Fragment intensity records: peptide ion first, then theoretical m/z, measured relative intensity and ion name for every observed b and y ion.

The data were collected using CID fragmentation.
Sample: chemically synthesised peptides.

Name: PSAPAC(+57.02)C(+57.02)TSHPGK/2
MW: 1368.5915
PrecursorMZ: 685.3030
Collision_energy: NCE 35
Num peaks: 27
204.134 2 y2
256.129 14 b3
301.187 47 y3
424.219 2 b5
438.246 4 y4
473.697 4 y8²⁺
509.216 6 y9²⁺
525.278 7 y5
535.213 4 b10²⁺
557.742 92 y10²⁺
584.250 16 b6
593.261 100 y11²⁺
612.250 7 b12²⁺
626.326 5 y6
636.777 17 y12²⁺
744.280 2 b7
786.356 12 y7
845.328 1 b8
932.360 4 b9
946.387 9 y8
1017.424 8 y9
1069.419 75 b10
1114.477 79 y10
1166.472 2 b11
1185.514 5 y11
1223.493 1 b12
1272.546 2 y12

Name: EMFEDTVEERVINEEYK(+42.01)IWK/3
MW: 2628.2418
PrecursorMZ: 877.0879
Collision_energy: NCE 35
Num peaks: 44
261.090 1 b2
333.192 8 y2
390.226 6 y5²⁺
408.159 1 b3
446.276 8 y3
519.269 6 y7²⁺
537.201 1 b4
576.290 9 y8²⁺
616.382 14 y4
632.832 8 y9²⁺
633.769 9 b10²⁺
652.228 2 b5
682.366 1 y10²⁺
683.303 7 b11²⁺
739.845 7 b12²⁺
753.276 2 b6
760.417 23 y11²⁺
779.445 24 y5
796.867 3 b13²⁺
824.938 25 y12²⁺
852.344 16 b7
861.388 3 b14²⁺
889.460 66 y13²⁺
908.488 18 y6
925.909 2 b15²⁺
938.994 38 y14²⁺
981.387 3 b8
989.518 42 y15²⁺
1007.441 3 b16²⁺
1037.530 19 y7
1047.031 76 y16²⁺
1092.494 7 b17²⁺
1110.430 1 b9
1111.552 59 y17²⁺
1149.036 9 b18²⁺
1151.573 62 y8
1185.087 100 y18²⁺
1242.075 3 b19²⁺
1250.607 3 y19²⁺
1264.657 14 y9
1266.531 3 b10
1363.726 2 y10
1365.599 4 b11
1478.683 2 b12

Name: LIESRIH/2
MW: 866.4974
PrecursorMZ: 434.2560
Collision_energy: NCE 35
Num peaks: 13
156.077 10 y1
227.175 22 b2
269.161 3 y2
321.172 10 y5²⁺
356.218 7 b3
356.721 1 b6²⁺
377.714 17 y6²⁺
425.262 23 y3
512.294 18 y4
599.351 3 b5
641.337 100 y5
712.435 19 b6
754.421 3 y6

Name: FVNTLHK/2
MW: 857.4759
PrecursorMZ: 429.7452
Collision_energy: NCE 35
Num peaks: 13
147.113 3 y1
247.144 21 b2
284.172 4 y2
306.677 4 y5²⁺
356.211 7 y6²⁺
361.187 4 b3
397.256 7 y3
462.235 2 b4
498.303 9 y4
575.319 1 b5
612.346 100 y5
711.415 6 y6
712.378 14 b6

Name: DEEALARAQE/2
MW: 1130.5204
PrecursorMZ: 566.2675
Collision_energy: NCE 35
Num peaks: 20
245.077 24 b2
276.119 12 y2
347.156 18 y3
374.119 23 b3
393.193 4 b7²⁺
428.712 8 b8²⁺
444.233 9 y8²⁺
445.157 48 b4
492.741 57 b9²⁺
503.257 55 y4
508.754 9 y9²⁺
558.241 10 b5
574.294 100 y5
629.278 44 b6
687.378 50 y6
758.416 30 y7
785.379 59 b7
856.416 44 b8
887.458 18 y8
984.474 54 b9

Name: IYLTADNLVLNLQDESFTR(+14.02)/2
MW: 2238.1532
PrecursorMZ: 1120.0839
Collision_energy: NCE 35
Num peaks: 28
437.251 4 y3
491.286 1 b4
524.283 12 y4
653.325 11 y5
677.350 3 b6
768.352 23 y6
791.393 3 b7
896.411 31 y7
904.477 15 b8
925.468 3 y16²⁺
982.010 7 y17²⁺
1003.546 25 b9
1009.495 27 y8
1063.542 1 y18²⁺
1123.538 2 y9
1230.673 8 b11
1236.622 100 y10
1335.690 55 y11
1343.757 19 b12
1448.774 10 y12
1471.816 7 b13
1562.817 9 y13
1586.842 3 b14
1677.844 11 y14
1715.885 4 b15
1748.881 5 y15
1802.917 2 b16
1849.929 2 y16

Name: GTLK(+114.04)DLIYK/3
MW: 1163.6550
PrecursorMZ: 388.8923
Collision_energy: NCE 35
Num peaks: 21
147.113 4 y1
159.076 10 b2
212.134 4 y3²⁺
257.653 17 b4²⁺
268.676 8 y4²⁺
272.160 20 b3
310.176 28 y2
315.166 8 b5²⁺
326.189 3 y5²⁺
371.708 48 b6²⁺
423.260 59 y3
428.250 9 b7²⁺
447.258 22 y6²⁺
503.800 100 y7²⁺
509.782 2 b8²⁺
514.298 4 b4
536.344 10 y4
554.324 1 y8²⁺
629.325 5 b5
651.371 16 y5
742.409 5 b6

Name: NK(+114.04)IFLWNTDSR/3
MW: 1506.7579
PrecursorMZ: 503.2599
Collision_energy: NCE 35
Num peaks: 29
175.119 4 y1
189.093 1 y3²⁺
235.640 1 b3²⁺
239.616 4 y4²⁺
262.151 33 y2
296.638 17 y5²⁺
309.174 1 b4²⁺
357.188 73 b2
365.716 24 b5²⁺
377.178 30 y3
389.678 48 y6²⁺
446.220 28 y7²⁺
458.756 100 b6²⁺
470.272 56 b3
478.226 87 y4
515.777 17 b7²⁺
519.754 47 y8²⁺
566.301 40 b8²⁺
576.296 69 y9²⁺
592.269 92 y5
617.341 33 b4
623.814 19 b9²⁺
667.330 5 b10²⁺
697.365 13 y10²⁺
730.425 78 b5
778.348 18 y6
891.432 3 y7
916.504 24 b6
1030.547 2 b7

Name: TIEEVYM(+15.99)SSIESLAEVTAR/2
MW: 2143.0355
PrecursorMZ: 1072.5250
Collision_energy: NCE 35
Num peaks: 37
344.182 2 b3
347.204 37 y3
446.272 29 y4
473.224 7 b4
544.801 4 y10²⁺
572.293 9 b5
575.315 39 y5
646.352 76 y6
705.351 1 y13²⁺
735.356 7 b6
759.436 29 y7
786.882 2 y14²⁺
836.417 4 y15²⁺
846.468 77 y8
882.391 18 b7
900.938 7 y16²⁺
965.459 20 y17²⁺
969.423 15 b8
975.511 100 y9
1022.001 6 y18²⁺
1056.455 9 b9
1088.595 31 y10
1169.539 9 b10
1175.627 38 y11
1262.659 78 y12
1298.582 27 b11
1385.614 8 b12
1409.694 39 y13
1498.698 11 b13
1569.735 15 b14
1572.757 66 y14
1671.826 11 y15
1698.778 21 b15
1797.846 38 b16
1800.868 4 y16
1898.894 8 b17
1969.931 3 b18

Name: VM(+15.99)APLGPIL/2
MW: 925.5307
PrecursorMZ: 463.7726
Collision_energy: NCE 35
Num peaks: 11
245.186 12 y2
247.111 1 b2
318.148 13 b3
342.239 57 y3
399.260 100 y4
415.201 1 b4
528.285 16 b5
585.307 15 b6
609.397 16 y6
682.359 6 b7
795.443 36 b8

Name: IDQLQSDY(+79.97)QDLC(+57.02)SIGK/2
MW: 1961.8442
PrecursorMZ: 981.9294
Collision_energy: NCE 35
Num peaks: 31
317.218 3 y3
357.177 18 b3
404.250 20 y4
470.261 13 b4
564.281 51 y5
582.244 3 y9²⁺
598.320 22 b5
639.757 2 y10²⁺
677.365 20 y6
683.273 3 y11²⁺
685.352 5 b6
747.303 4 y12²⁺
792.392 19 y7
800.378 11 b7
803.845 9 y13²⁺
867.874 15 y14²⁺
920.451 24 y8
925.387 9 y15²⁺
1043.408 9 b8
1163.480 21 y9
1171.467 9 b9
1278.507 26 y10
1286.494 12 b10
1365.539 100 y11
1399.578 18 b11
1493.598 5 y12
1559.608 11 b12
1606.682 10 y13
1646.640 4 b13
1759.724 14 b14
1816.746 3 b15

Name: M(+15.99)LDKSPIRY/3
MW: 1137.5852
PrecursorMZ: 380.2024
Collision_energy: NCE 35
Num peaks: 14
261.127 14 b2
274.663 100 y4²⁺
296.144 29 b5²⁺
318.179 29 y5²⁺
338.182 29 y2
344.670 19 b6²⁺
439.740 57 y7²⁺
451.266 29 y3
479.263 5 b8²⁺
496.282 19 y8²⁺
504.249 43 b4
548.319 62 y4
591.281 24 b5
635.351 5 y5